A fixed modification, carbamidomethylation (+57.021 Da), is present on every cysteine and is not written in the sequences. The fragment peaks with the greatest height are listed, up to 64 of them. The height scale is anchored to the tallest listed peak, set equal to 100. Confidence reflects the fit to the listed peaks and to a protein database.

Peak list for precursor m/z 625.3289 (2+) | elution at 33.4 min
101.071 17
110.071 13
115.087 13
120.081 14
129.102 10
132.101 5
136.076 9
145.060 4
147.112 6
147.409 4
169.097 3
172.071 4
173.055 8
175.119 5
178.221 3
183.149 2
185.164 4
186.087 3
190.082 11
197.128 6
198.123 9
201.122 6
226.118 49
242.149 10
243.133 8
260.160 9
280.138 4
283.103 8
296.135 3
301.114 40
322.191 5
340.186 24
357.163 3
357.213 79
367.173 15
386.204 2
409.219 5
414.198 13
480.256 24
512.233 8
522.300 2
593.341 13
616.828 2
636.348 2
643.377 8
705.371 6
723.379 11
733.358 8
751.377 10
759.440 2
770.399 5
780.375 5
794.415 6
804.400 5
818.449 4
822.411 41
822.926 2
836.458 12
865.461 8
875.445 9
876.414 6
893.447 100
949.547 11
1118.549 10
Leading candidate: DGQIISHAAPQL
Confidence: very strong, 99%
Mods: none | Elemental formula: C54H88N16O18 | Theoretical neutral mass: 1248.6463 Da | Error: -2.4 ppm | Backbone bonds with an ion: 10 of 11 | Neutral mass: 1248.643 Da | Cleavage: one end was not made by the enzyme | Order taken from the database: D1-G2
Annotated peaks:
y1 132.101
y2 260.160
y3 357.213
y6 636.348
y7 723.379
y8 836.458
y9 949.547
b2 173.055
b3 301.114
b4 414.198
b7 751.377
b8 822.411
b9 893.447
b11 1118.549
y2-H2O 242.149
y2-NH3 243.133
y3-NH3 340.186
y7-H2O 705.371
y8-H2O 818.449
b3-H2O 283.103
b7-H2O 733.358
b8-H2O 804.400
b9-H2O 875.445
b9-NH3 876.414
a2 145.060
a4 386.204
a8 794.415
a9 865.461
AP internal 169.097
GQ internal 186.087
PQ-CO internal 198.123
IS internal 201.122
PQ internal 226.118
HAA internal 280.138
SHA internal 296.135
SHAA internal 367.173
ISHA internal 409.219
immonium Q 101.071
immonium H 110.071

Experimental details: The sample: run type: standard; material: synthetic tryptic peptide pool. Measured on Orbitrap Fusion ETD (HCD). The sample consists of synthetic peptides.